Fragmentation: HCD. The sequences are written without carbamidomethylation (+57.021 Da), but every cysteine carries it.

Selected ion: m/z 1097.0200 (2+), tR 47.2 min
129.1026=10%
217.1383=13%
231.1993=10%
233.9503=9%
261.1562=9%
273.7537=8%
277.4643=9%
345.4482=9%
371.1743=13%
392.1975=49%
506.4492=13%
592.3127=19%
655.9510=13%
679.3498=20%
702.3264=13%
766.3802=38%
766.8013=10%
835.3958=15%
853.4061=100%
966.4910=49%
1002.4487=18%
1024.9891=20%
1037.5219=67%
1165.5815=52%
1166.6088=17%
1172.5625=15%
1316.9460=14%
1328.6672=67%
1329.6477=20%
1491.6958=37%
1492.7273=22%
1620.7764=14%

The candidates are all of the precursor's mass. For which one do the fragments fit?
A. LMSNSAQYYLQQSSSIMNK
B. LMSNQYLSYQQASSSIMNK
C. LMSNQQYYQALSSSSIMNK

The answer is C. Looking at matched b and y ions, we get 5 for A, 5 for B and 12 for C.

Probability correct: 99%
Peaks accounted for: y2 at 261.16; y3 at 392.20; y5 at 592.31; y6 at 679.35; y7 at 766.38; y8 at 853.41; y9 at 966.49; y10 at 1037.52; y11 at 1165.58; y12 at 1328.67; y13 at 1491.70; b6 at 702.33; y1-H2O at 129.10; y8-H2O at 835.40; a2 at 217.14